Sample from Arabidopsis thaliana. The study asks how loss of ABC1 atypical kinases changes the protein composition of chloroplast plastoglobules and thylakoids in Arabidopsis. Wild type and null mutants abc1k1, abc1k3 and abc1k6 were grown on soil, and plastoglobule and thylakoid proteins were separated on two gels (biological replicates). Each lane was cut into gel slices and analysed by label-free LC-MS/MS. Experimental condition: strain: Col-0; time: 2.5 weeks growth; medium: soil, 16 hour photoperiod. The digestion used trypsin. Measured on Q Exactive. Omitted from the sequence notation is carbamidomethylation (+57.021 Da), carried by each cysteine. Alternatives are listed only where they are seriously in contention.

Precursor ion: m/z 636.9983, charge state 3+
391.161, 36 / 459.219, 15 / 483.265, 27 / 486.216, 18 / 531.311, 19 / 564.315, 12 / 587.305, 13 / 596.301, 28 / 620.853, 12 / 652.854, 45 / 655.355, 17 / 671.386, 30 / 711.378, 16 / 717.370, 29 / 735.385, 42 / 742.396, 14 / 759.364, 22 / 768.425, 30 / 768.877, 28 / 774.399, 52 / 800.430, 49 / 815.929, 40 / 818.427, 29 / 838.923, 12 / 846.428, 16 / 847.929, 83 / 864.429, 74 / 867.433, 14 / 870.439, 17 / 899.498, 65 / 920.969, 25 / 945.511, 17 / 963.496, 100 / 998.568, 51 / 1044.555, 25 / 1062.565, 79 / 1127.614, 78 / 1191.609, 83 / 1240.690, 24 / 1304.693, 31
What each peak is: 735.385 is y(6) | 864.429 is y(7) +E | 963.496 is y(8) +V | 1062.565 is y(9) +V | 1191.609 is y(10) +E | 1304.693 is y(11) +L | 652.854 is y(11)^2 | 717.370 is y(12)^2 +E | 774.399 is y(13)^2 +N | 847.929 is y(14)^2 +F | 671.386 is y(6)-CH4SO | 800.430 is y(7)-CH4SO | 899.498 is y(8)-CH4SO | 998.568 is y(9)-CH4SO | 1044.555 is y(9)-H2O | 1127.614 is y(10)-CH4SO | 587.305 is y(10)-H2O^2 | 1240.690 is y(11)-CH4SO | 620.853 is y(11)-CH4SO^2 | 742.396 is y(13)-CH4SO^2 | 815.929 is y(14)-CH4SO^2 | 838.923 is y(14)-H2O^2 | 391.161 is internal FNE
Putative peptide: TLFNELEVVEGM(+15.99)KLDR 0.65; TLFNELEVVEGM(+15.99)KIDR 0.30
The I/L forms fit the peaks equally well.
Observed mass: 1907.973 Da